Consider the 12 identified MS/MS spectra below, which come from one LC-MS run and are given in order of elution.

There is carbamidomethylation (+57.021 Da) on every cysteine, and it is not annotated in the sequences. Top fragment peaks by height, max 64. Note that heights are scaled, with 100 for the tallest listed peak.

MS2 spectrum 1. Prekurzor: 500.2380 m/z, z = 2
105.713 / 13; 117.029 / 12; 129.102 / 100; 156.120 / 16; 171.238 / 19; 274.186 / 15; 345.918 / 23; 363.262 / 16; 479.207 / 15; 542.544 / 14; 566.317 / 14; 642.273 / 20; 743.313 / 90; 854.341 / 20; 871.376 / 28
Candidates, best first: {"KQTYGSCR": "high, 99%"}
PTMs: only the fixed ones | Share of listed intensity explained: 42% | Cleavages seen: 4 of 7 | Source protein: Serine beta-lactamase-like protein LACTB, mitochondrial (LACTB, P83111) | Protein's organism: Homo sapiens | Residues the ladder does not order: G5-R8
Fragment matches: {"y6": 743.313, "y7": 871.376, "y7-NH3": 854.341, "y5": 642.273, "y4": 479.207}

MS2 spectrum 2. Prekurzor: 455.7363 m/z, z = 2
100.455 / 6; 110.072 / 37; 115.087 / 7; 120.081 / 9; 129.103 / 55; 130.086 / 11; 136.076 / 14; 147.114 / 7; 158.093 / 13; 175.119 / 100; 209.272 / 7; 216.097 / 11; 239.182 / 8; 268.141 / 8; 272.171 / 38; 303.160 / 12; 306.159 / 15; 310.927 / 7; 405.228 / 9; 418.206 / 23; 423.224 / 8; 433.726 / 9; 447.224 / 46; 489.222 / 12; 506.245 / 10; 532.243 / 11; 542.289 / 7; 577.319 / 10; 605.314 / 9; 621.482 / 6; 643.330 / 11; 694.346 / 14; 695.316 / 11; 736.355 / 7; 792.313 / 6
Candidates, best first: {"[Gln->pyro-Glu]-QRTHVMR": "high, 99%"}
PTMs: cyclisation to pyroglutamate on the N-terminus | Share of listed intensity explained: 53% | Cleavages seen: 5 of 6 | Source protein: NADH dehydrogenase [ubiquinone] 1 alpha subcomplex subunit 6 (NDUFA6, P56556) | Protein's organism: Homo sapiens | Residues the ladder does not order: Q1-R2
Fragment matches: {"y1": 175.119, "precursor-NH3^2+": 447.224, "imm(H)": 110.072, "y2": 306.159, "y1-NH3": 158.093, "b4-NH3": 489.222, "b5^2+": 303.160, "y5": 643.330, "b4": 506.245, "a5": 577.319, "y3": 405.228, "b5": 605.314, "b2": 268.141, "y4": 542.289, "b6": 736.355}

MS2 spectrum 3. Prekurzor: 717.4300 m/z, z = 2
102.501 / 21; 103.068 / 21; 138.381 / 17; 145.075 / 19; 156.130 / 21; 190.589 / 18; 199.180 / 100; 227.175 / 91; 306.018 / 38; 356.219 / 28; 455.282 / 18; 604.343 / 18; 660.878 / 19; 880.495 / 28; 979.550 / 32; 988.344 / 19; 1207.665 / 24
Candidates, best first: {"ILEVVKDKAGPHK": "fairly high, 90%"}
PTMs: none | Share of listed intensity explained: 67% | Cleavages seen: 5 of 12 | Source protein: Cytochrome c oxidase subunit 5A, mitochondrial (COX5A, P20674) | Protein's organism: Homo sapiens | Residues the ladder does not order: K6-K13
Fragment matches: {"a2": 199.180, "b2": 227.175, "y9": 979.550, "y8": 880.495, "b3": 356.219, "y11": 1207.665, "y12^2+": 660.878, "b4": 455.282, "y11^2+": 604.343}

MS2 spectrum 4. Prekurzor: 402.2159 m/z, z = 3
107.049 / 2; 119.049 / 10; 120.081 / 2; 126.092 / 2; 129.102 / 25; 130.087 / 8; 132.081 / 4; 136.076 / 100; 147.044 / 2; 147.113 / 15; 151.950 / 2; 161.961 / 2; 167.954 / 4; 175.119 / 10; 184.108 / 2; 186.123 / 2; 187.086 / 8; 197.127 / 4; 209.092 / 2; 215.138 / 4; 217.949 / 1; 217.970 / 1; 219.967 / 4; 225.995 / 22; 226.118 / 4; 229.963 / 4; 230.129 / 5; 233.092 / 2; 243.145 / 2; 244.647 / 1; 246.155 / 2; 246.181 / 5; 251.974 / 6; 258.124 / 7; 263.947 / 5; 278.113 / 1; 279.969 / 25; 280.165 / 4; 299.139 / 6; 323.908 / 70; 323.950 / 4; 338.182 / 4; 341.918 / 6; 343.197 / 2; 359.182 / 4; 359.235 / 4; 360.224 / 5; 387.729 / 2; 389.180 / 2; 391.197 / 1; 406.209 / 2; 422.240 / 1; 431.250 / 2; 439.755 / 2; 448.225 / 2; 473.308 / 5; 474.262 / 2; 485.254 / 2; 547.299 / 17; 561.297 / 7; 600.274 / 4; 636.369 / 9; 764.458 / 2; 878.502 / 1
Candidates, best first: {"YYNKYINVK": "high, 99%"}
PTMs: none | Share of listed intensity explained: 40% | Cleavages seen: 7 of 8 | Source protein: ATP synthase F(0) complex subunit f, mitochondrial (ATP5MF, P56134) | Protein's organism: Homo sapiens | Residues the ladder does not order: none
Fragment matches: {"imm(Y)": 136.076, "y1-H2O": 129.102, "y1": 147.113, "y5": 636.369, "y1-NH3": 130.087, "a2": 299.139, "y3": 360.224, "y4": 473.308, "y2": 246.181, "internal YNK": 406.209, "y6": 764.458, "y7-NH3^2+": 431.250, "y3-NH3": 343.197, "y7^2+": 439.755, "internal YIN": 391.197, "y7": 878.502}

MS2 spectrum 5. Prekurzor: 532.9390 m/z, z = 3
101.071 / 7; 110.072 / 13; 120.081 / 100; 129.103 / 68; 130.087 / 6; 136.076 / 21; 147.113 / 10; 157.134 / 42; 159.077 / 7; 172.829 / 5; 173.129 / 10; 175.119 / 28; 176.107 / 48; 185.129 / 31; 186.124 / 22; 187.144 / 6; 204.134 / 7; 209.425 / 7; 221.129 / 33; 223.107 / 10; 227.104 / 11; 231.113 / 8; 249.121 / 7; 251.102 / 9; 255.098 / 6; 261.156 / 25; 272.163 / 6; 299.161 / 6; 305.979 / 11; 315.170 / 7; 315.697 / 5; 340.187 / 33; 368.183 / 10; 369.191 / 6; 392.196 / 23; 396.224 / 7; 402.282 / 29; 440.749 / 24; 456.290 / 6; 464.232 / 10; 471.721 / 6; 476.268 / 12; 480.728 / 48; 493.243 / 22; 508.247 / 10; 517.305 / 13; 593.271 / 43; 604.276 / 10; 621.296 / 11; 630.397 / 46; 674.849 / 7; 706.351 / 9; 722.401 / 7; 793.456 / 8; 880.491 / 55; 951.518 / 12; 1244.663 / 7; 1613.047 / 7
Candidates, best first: {"FTVGKESNIQTMGGK": "high, 99%"}
PTMs: none | Share of listed intensity explained: 34% | Cleavages seen: 7 of 14 | Source protein: Gastrotropin (FABP6, P51161) | Protein's organism: Homo sapiens | Residues the ladder does not order: F1-T2, V3-I9
Fragment matches: {"imm(F)": 120.081, "y1-H2O": 129.103, "a2": 221.129, "y3": 261.156, "y4": 392.196, "y5": 493.243, "y2-H2O": 186.124, "y6": 621.296, "y1": 147.113, "y6-NH3": 604.276, "b2-H2O": 231.113, "imm(Q)": 101.071, "y13^2+": 674.849, "b2": 249.121, "y2": 204.134, "y1-NH3": 130.087}

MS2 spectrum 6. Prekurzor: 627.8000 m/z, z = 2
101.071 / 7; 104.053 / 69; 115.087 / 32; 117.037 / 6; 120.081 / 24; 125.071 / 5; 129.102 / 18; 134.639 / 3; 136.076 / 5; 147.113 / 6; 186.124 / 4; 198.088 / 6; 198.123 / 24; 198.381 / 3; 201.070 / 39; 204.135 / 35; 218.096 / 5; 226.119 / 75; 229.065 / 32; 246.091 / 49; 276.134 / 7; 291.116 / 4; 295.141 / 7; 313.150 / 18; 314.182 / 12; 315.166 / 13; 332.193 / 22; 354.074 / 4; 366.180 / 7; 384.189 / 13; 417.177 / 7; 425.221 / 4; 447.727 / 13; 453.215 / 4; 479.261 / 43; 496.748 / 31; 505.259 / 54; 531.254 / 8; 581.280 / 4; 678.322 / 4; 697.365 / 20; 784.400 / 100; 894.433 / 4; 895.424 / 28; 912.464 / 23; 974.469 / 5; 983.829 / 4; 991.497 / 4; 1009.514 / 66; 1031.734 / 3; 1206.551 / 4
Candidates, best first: {"MNPQSAFFQGK": "high, 99%"}
PTMs: none | Share of listed intensity explained: 86% | Cleavages seen: 8 of 10 | Source protein: Sterol carrier protein 2 (SCP2, P22307) | Protein's organism: Homo sapiens | Residues the ladder does not order: M1-N2, A6-F7
Fragment matches: {"y7": 784.400, "internal PQ": 226.119, "imm(M)": 104.053, "y9": 1009.514, "y9^2+": 505.259, "b2": 246.091, "y4": 479.261, "y2": 204.135, "b2-NH3": 229.065, "y9-NH3^2+": 496.748, "y8-NH3": 895.424, "internal PQ-CO": 198.123, "imm(F)": 120.081, "y8": 912.464, "y3": 332.193, "y6": 697.365, "y1-H2O": 129.102, "internal PQS": 313.150, "y8-H2O^2+": 447.727, "y3-NH3": 315.166, "y7-NH3^2+": 384.189, "y3-H2O": 314.182, "internal PQSAF": 531.254, "internal FQ": 276.134, "internal PQS-H2O": 295.141, "internal AFF": 366.180, "imm(Q)": 101.071, "y1": 147.113, "a2": 218.096, "internal PQSAFF": 678.322, "internal SAFF": 453.215, "y2-H2O": 186.124, "y9-H2O": 991.497}

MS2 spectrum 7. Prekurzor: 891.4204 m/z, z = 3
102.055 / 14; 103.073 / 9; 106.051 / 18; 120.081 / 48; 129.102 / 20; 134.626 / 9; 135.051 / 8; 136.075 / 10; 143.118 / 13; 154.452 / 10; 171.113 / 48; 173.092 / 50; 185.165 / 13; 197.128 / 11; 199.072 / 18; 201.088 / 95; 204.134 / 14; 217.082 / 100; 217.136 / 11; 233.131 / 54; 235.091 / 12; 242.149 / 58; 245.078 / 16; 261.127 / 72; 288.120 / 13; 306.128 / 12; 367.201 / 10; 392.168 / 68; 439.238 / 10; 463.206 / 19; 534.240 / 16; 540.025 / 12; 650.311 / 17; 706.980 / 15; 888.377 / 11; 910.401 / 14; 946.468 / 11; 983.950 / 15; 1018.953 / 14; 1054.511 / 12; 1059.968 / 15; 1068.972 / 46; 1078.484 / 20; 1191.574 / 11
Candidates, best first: {"M[Oxidation]LMAAGDKDGDGKIGVDEFSTLVAES": "fairly high, 85%"}
PTMs: oxidation on M1 | Share of listed intensity explained: 70% | Cleavages seen: 9 of 25 | Source protein: Parvalbumin alpha (PVALB, P20472) | Protein's organism: Homo sapiens | Residues the ladder does not order: M1-L2, G6-E18, S20-V23
Fragment matches: {"y2-H2O": 217.082, "internal AE": 201.088, "b2": 261.127, "b3": 392.168, "a2": 233.131, "internal AE-CO": 173.092, "imm(F)": 120.081, "internal IG": 171.113, "b21-H2O^2+": 1068.972, "b4": 463.206, "y1": 106.051, "b5": 534.240, "internal DE": 245.078, "b19^2+": 983.950, "b18^2+": 910.401, "imm(E)": 102.055, "b20-NH3^2+": 1018.953, "internal IG-CO": 143.118, "y3-H2O": 288.120, "y2": 235.091, "y3": 306.128, "b2-CH4SO": 197.128}

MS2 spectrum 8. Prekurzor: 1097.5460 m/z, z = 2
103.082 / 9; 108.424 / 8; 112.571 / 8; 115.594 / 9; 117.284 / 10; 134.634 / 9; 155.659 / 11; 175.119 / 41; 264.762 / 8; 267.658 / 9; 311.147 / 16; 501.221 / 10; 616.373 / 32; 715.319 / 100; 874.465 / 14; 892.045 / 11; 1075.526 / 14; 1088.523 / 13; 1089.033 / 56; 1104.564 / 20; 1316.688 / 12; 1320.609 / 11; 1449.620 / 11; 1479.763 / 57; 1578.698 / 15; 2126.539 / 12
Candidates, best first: {"[Acetyl]-MNGRVDYLVTEEEINLTR": "fairly high, 90%"}
PTMs: acetylation on the N-terminus | Share of listed intensity explained: 72% | Cleavages seen: 7 of 17 | Source protein: Synaptojanin-2-binding protein (SYNJ2BP, P57105) | Protein's organism: Homo sapiens | Residues the ladder does not order: M1-R4, V5-D6, L8-V9, T10-E11, I14-T17
Fragment matches: {"b6": 715.319, "y12": 1479.763, "precursor-NH3^2+": 1089.033, "y1": 175.119, "y5": 616.373, "y9": 1104.564, "b13": 1578.698, "y7": 874.465, "precursor-H2O^2+": 1088.523, "y11": 1316.688, "b11": 1320.609, "b4": 501.221}

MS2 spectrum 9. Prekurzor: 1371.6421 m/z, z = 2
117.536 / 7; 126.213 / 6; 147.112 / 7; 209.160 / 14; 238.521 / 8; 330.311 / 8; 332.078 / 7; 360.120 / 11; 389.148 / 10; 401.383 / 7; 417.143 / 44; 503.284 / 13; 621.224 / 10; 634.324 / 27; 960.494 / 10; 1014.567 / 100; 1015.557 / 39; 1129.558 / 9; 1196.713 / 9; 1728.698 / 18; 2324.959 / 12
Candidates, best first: {"[Acetyl]-MEGGFGSDFGGSGSGKLDPGLIMEQVK": "fairly high, 90%"}
PTMs: acetylation on the N-terminus | Share of listed intensity explained: 67% | Cleavages seen: 8 of 26 | Source protein: Mitochondrial import inner membrane translocase subunit Tim13 (TIMM13, Q9Y5L4) | Protein's organism: Homo sapiens | Residues the ladder does not order: M1-G3, F5-G6, S7-D8, F9-D18, P19-I22, E24-V26
Fragment matches: {"y9": 1014.567, "b4": 417.143, "y5": 634.324, "b18": 1728.698, "y4": 503.284, "b3": 360.120, "a4": 389.148, "b6": 621.224, "y19^2+": 960.494, "y1": 147.112}

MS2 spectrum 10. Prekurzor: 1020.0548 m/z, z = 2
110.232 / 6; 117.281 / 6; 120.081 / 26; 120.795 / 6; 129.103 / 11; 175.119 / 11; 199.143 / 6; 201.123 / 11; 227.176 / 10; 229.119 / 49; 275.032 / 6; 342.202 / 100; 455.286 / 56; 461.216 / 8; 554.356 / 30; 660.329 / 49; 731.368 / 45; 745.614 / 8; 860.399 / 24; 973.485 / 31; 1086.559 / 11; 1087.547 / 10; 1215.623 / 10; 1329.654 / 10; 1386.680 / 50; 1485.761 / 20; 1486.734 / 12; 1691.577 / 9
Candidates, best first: {"DILIVVGNEIIEAPMAWR": "high, 99%"}
PTMs: none | Share of listed intensity explained: 81% | Cleavages seen: 12 of 17 | Source protein: Glycine amidinotransferase, mitochondrial (GATM, P50440) | Protein's organism: Homo sapiens | Residues the ladder does not order: D1-I2, E9-I10, P14-W17
Fragment matches: {"b3": 342.202, "b4": 455.286, "y12": 1386.680, "y5": 660.329, "b2": 229.119, "y6": 731.368, "y8": 973.485, "b5": 554.356, "y7": 860.399, "y13": 1485.761, "y1": 175.119, "a2": 201.123, "internal IL": 227.176, "y10": 1215.623, "y11": 1329.654, "internal VV": 199.143}

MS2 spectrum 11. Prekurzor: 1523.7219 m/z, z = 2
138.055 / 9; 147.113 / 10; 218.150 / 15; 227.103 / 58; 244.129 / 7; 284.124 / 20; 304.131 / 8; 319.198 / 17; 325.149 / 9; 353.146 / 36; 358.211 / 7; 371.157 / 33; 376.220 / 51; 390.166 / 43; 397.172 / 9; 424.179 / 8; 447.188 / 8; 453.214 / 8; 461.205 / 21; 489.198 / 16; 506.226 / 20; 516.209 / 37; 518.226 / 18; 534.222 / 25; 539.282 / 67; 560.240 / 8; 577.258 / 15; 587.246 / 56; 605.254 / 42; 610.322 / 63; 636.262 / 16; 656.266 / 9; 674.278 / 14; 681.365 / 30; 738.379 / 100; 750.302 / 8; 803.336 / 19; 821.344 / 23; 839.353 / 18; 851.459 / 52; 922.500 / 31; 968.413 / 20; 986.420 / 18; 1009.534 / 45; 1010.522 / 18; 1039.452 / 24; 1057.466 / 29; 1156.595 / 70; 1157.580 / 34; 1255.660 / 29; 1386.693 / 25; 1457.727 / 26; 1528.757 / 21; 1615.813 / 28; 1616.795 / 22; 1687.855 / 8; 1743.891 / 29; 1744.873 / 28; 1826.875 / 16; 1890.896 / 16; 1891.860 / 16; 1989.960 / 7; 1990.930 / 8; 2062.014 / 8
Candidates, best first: {"SGPEYASFFAVM[Oxidation]GASAAMVFSALGAAYGTAK": "high, 99%"}
PTMs: oxidation on M12 | Share of listed intensity explained: 82% | Cleavages seen: 25 of 30 | Source protein: V-type proton ATPase 16 kDa proteolipid subunit c (ATP6V0C, P27449) | Protein's organism: Homo sapiens | Residues the ladder does not order: S1-E4, S7-F8, G13-A14
Fragment matches: {"y8": 738.379, "y12": 1156.595, "y5": 539.282, "y6": 610.322, "internal PE": 227.103, "b6-H2O": 587.246, "y9": 851.459, "y4": 376.220, "y11": 1009.534, "internal PEY": 390.166, "b6": 605.254, "b5-H2O": 516.209, "b4-H2O": 353.146, "b4": 371.157, "y10": 922.500, "y7": 681.365, "y13": 1255.660, "b10": 1057.466, "y19": 1743.891, "y17": 1615.813, "y15": 1457.727, "y14": 1386.693, "b5": 534.222, "b10-H2O": 1039.452, "b8-H2O": 821.344, "internal PEYA": 461.205, "y16": 1528.757, "internal GPE": 284.124, "b9-H2O": 968.413, "a5": 506.226, "b9": 986.420, "b8": 839.353, "y3": 319.198, "y20": 1890.896, "y2": 218.150, "a6": 577.258, "b7-H2O": 674.278, "y1": 147.113, "internal VM[Oxidation]G": 304.131, "internal ASFF": 453.214, "internal GPEY": 447.188, "y21": 1989.960, "y4-H2O": 358.211}

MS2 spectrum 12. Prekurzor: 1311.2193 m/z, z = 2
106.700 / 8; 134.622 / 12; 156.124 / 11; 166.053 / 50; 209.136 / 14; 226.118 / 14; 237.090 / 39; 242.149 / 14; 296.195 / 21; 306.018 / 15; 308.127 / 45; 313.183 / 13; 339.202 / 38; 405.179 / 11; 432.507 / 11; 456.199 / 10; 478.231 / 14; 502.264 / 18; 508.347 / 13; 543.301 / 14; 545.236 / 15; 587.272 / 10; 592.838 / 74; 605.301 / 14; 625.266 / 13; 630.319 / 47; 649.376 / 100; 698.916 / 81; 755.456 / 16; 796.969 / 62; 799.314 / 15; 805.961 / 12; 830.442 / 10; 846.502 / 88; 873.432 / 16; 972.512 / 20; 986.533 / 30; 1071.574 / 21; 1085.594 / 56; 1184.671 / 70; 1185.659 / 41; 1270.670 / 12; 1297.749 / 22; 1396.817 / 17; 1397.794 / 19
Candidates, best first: {"IPQLYQSGVVVLVLTVLSSM[Oxidation]GLAAM[Oxidation]": "fairly high, 95%"}
PTMs: oxidation on M20 and oxidation on M25 | Share of listed intensity explained: 39% | Cleavages seen: 12 of 24 | Source protein: Succinate dehydrogenase cytochrome b560 subunit, mitochondrial (SDHC, Q99643) | Protein's organism: Homo sapiens | Residues the ladder does not order: I1-Q3, L4-S7, G8-V9, L14-S19, G21-L22
Fragment matches: {"b11": 1184.671, "b10": 1085.594, "y1": 166.053, "internal PQLYQ": 630.319, "y3": 308.127, "y2": 237.090, "b3": 339.202, "b9": 986.533, "b12": 1297.749, "internal PQLY": 502.264, "b13": 1396.817, "y5": 478.231, "internal GLA": 242.149, "y6": 625.266, "internal SM[Oxidation]GL": 405.179, "b7": 830.442}

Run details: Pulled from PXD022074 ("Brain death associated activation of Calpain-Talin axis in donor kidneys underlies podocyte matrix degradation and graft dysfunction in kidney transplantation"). Origin (species): Homo sapiens. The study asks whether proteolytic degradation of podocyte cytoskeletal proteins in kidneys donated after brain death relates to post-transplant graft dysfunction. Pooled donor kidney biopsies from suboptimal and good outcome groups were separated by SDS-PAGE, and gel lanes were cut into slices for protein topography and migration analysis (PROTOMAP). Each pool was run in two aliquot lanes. Sample conditions: run type: fraction series; material: kidney cortex biopsy, pooled; fraction: gel slice 23. The peptides come from proteins digested with trypsin. Mass spectrometer used: Q Exactive HF.